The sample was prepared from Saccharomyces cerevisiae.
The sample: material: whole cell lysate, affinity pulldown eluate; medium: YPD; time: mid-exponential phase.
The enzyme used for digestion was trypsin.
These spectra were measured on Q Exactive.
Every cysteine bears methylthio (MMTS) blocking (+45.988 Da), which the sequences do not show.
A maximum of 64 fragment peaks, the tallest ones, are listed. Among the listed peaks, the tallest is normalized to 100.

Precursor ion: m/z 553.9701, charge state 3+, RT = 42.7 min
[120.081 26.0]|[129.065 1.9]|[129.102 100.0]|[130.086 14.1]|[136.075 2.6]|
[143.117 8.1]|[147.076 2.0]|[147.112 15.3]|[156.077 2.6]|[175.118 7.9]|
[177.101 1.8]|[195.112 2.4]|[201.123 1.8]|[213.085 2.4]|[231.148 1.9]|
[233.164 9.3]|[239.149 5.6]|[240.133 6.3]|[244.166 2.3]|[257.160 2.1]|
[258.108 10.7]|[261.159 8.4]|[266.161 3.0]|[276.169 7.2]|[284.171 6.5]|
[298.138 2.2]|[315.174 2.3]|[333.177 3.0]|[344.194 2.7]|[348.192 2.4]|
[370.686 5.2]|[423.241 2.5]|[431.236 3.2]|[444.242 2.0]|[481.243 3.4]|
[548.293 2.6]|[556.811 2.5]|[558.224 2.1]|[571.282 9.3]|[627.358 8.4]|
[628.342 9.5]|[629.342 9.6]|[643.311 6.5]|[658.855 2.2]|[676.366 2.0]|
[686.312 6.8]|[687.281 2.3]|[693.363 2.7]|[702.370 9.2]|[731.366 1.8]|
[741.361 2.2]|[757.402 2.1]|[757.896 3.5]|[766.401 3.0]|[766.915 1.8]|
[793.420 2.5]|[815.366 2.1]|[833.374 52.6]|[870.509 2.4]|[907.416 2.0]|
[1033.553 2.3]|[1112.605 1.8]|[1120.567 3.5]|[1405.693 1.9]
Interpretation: KQSGFGGQTK(me)PVFHK, good, 85%; else something unlisted, speculative, 15%
Modified residues: methylation on K10
Calculated monoisotopic mass: 1658.8893 Da
Mass error: -0.5 ppm
Cleavages seen: 9 of 14
Precursor neutral mass: 1658.888 Da
Order taken from the database: G4-F5, G6-Q8, T9-K10, P11-V12
Explained peaks:
[120.081 26.0] (b2-H2O++)|[129.065 1.9] (?)|[129.102 100.0] (y1-H2O+)|[130.086 14.1] (y1-NH3+)|[136.075 2.6] (?)|
[143.117 8.1] (?)|[147.076 2.0] (?)|[147.112 15.3] (y1+)|[156.077 2.6] (?)|[175.118 7.9] (?)|
[177.101 1.8] (?)|[195.112 2.4] (?)|[201.123 1.8] (?)|[213.085 2.4] (?)|[231.148 1.9] (?)|
[233.164 9.3] (?)|[239.149 5.6] (b2-H2O+)|[240.133 6.3] (b2-NH3+)|[244.166 2.3] (?)|[257.160 2.1] (b2+)|
[258.108 10.7] (?)|[261.159 8.4] (?)|[266.161 3.0] (y2-H2O+)|[276.169 7.2] (?)|[284.171 6.5] (y2+)|
[298.138 2.2] (?)|[315.174 2.3] (?)|[333.177 3.0] (?)|[344.194 2.7] (b3+)|[348.192 2.4] (?)|
[370.686 5.2] (?)|[423.241 2.5] (?)|[431.236 3.2] (y3+)|[444.242 2.0] (?)|[481.243 3.4] (?)|
[548.293 2.6] (b5+)|[556.811 2.5] (y10++)|[558.224 2.1] (?)|[571.282 9.3] (?)|[627.358 8.4] (y5+)|
[628.342 9.5] (?)|[629.342 9.6] (?)|[643.311 6.5] (?)|[658.855 2.2] (y12++)|[676.366 2.0] (?)|
[686.312 6.8] (?)|[687.281 2.3] (?)|[693.363 2.7] (y13-H2O++)|[702.370 9.2] (y13++)|[731.366 1.8] (?)|
[741.361 2.2] (?)|[757.402 2.1] (b14++)|[757.896 3.5] (y14-NH3++)|[766.401 3.0] (y14++)|[766.915 1.8] (?)|
[793.420 2.5] (?)|[815.366 2.1] (?)|[833.374 52.6] (?)|[870.509 2.4] (y7+)|[907.416 2.0] (?)|
[1033.553 2.3] (b10+)|[1112.605 1.8] (y10+)|[1120.567 3.5] (?)|[1405.693 1.9] (?)